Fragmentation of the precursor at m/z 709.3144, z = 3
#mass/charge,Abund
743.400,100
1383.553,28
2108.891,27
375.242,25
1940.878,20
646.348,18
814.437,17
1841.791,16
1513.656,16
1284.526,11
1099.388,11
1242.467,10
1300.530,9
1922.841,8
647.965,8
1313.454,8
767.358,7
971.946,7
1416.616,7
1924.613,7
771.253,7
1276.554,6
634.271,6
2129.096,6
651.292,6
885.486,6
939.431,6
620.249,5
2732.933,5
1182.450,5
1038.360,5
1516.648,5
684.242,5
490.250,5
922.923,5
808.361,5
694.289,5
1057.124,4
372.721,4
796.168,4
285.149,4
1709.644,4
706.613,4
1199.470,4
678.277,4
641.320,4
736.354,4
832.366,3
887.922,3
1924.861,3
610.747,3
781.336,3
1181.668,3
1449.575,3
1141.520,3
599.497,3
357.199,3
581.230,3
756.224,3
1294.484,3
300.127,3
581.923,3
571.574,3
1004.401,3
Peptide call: GQVGGDVNVEM[Oxidation]DAAPGVDLSR and an aluminium ion in place of three protons (+23.958 Da), position not fixed by the fragments
Match confidence: about even
Lower-ranked matches: none
Precursor neutral mass: 2124.921 Da
What each peak is: 375.242 (y3 +LSR), 646.348 (y6 +GVD), 743.400 (y7 +P), 814.437 (y8 +A), 885.486 (y9 +A), 1300.530 (y12 +E[Cation:Al]M[Oxidation]D), 1513.656 (y14 +NV), 1841.791 (y18), 1940.878 (y19 +V), 1383.553 (b14), 1922.841 (y19-H2O), 1294.484 (b13-H2O)

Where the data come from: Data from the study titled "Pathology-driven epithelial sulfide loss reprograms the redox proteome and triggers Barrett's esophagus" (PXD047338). Origin (species): Homo sapiens. Biopsies lysed in HEN buffer with NBF-Cl; persulfidated proteins enriched (dimedone-based switch) or total proteome after methanol/chloroform precipitation; trypsin digestion, HLB desalting; nanoLC C18 gradient, timsTOF Pro 2 PASEF DDA; PEAKS Online. The protease here was trypsin. Acquired on timsTOF Pro 2.